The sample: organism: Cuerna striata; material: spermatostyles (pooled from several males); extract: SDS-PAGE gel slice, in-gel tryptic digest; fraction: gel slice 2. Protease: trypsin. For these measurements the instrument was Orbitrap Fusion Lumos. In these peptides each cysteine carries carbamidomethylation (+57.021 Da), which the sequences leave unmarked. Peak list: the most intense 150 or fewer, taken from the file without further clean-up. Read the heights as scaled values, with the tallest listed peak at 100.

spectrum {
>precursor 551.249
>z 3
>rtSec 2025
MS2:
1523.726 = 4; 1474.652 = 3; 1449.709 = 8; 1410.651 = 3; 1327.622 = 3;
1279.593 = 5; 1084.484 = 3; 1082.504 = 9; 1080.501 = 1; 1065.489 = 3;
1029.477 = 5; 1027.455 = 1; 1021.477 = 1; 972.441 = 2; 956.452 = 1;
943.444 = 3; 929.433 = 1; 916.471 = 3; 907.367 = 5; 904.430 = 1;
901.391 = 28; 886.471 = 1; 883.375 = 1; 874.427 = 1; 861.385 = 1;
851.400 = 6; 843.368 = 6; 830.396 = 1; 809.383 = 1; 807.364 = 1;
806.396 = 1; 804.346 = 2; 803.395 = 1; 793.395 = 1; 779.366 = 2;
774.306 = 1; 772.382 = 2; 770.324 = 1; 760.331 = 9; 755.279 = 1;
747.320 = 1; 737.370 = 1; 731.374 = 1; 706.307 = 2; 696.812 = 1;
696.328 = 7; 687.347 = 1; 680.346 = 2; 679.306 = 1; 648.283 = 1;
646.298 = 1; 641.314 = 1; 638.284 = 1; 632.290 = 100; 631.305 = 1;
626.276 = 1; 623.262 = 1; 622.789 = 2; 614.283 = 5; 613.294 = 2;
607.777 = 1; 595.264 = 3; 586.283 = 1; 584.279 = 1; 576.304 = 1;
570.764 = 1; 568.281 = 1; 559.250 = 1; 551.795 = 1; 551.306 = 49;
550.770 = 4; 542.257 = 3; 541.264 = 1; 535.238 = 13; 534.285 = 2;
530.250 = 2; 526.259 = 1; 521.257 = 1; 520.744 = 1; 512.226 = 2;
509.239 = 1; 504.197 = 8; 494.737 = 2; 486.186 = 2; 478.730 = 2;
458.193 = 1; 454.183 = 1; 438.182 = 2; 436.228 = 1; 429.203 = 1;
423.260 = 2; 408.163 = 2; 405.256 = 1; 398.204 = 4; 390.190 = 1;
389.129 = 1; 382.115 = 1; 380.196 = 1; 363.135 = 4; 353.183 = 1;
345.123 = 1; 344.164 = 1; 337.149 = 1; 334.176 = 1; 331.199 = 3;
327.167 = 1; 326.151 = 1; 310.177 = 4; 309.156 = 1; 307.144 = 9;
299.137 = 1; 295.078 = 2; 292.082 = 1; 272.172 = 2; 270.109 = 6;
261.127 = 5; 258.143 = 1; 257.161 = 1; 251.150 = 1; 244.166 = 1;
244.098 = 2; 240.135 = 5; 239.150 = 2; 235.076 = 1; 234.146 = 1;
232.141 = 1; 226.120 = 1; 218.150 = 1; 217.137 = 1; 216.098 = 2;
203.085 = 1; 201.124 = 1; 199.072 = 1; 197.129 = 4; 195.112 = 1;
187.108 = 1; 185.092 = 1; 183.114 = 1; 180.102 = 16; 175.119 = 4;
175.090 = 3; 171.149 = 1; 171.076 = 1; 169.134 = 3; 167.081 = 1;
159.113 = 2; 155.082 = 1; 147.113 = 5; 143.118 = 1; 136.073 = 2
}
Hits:
#1 LM[Oxidation]M[Oxidation]SQKPGDPPMCK: almost certain
Monoisotopic mass: 1650.7238 Da | Bond coverage: 11 of 13 | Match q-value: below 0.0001 | Precursor neutral mass: 1650.725 Da
Assignments:
y5 632.290
y8 901.391
y4 535.238
y2 307.144
internal PGD 270.109
y9 1029.477
y1 147.113
b2 261.127
y11-NH3++ 614.283
b2-CH4SO 197.129
internal KPGD 398.204
internal M[Oxidation]SQ 363.135
y13-CH4SO 1474.652
y12-CH4SO 1327.622
y7 804.346
y11++ 622.789
internal SQ 216.098
internal PPMC 486.186
internal M[Oxidation]M[Oxidation] 295.078
y3 438.182
b3 408.163
internal M[Oxidation]S 235.076
y10-NH3++ 570.764
b10++ 559.250
b3-CH4SO 344.164
b7-H2O 830.396
internal QK 257.161
b9-CH4SO 956.452
internal PP 195.112
internal PPM 326.151
internal PG 155.082
y6 747.320
internal M[Oxidation]SQ-H2O 345.123
y8-H2O 883.375
b6-CH4SO 687.347
b11++ 607.777
internal PMC 389.129
Probably mixed in: AMGIAQHHDAVSGTEK [z=3] - b2 203.085, y5 521.257, y9 943.444, y10 1080.501, y14 1449.709